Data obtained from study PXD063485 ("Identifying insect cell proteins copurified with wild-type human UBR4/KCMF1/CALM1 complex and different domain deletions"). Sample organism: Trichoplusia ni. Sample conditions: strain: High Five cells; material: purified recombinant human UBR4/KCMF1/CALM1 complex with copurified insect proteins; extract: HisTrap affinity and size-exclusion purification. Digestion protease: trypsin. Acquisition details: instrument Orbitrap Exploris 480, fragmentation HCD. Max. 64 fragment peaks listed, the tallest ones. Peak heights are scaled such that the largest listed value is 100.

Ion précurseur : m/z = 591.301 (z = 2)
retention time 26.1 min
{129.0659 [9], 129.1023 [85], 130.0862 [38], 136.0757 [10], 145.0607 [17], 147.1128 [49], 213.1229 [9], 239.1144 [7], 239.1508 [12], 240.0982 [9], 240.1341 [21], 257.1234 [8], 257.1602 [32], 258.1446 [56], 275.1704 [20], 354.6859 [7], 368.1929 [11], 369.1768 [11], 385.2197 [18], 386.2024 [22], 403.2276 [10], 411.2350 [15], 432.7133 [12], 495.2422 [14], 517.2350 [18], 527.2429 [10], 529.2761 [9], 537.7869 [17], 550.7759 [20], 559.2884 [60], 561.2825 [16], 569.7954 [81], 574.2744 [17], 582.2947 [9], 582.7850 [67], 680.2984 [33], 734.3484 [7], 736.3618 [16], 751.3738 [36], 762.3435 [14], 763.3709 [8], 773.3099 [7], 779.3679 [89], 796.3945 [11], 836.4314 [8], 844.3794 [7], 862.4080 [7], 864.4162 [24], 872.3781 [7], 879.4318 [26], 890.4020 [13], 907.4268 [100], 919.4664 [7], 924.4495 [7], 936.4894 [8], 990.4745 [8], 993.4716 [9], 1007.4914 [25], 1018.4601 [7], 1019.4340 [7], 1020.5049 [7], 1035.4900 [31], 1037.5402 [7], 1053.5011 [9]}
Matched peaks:
m/z 147.11: y1 +K
m/z 275.17: y2 +Q
m/z 403.23: y3 +Q
m/z 411.24: y6^2+ +RYV
m/z 936.49: y7 +D
m/z 1037.54: y8 +T
m/z 145.06: b1 +[+43.0058]-T
m/z 517.24: b4 +TDR
m/z 680.30: b5 +Y
m/z 779.37: b6 +V
m/z 907.43: b7 +Q
m/z 1035.49: b8 +Q
m/z 129.10: y1-H2O
m/z 130.09: y1-NH3
m/z 257.16: y2-H2O
m/z 258.14: y2-NH3
m/z 385.22: y3-H2O
m/z 386.20: y3-NH3
m/z 919.47: y7-NH3
m/z 1020.50: y8-NH3
m/z 762.34: b6-NH3
m/z 890.40: b7-NH3
m/z 1018.46: b8-NH3
m/z 751.37: a6
m/z 879.43: a7
m/z 1007.49: a8
m/z 582.29: prec-H2O^2+
m/z 582.79: prec-NH3^2+
m/z 257.12: int. QQ
m/z 136.08: imm Y
Suggested sequence: [+43.0058]-TTDRYVQQK
Confidence: 0.90
Modifications: carbamylation on the N-terminus; Explained intensity: 64%; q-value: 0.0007; From protein: Metastasis-associated protein MTA3 (LOC113504993, A0A7E5WRR6); Order not shown by the fragments: none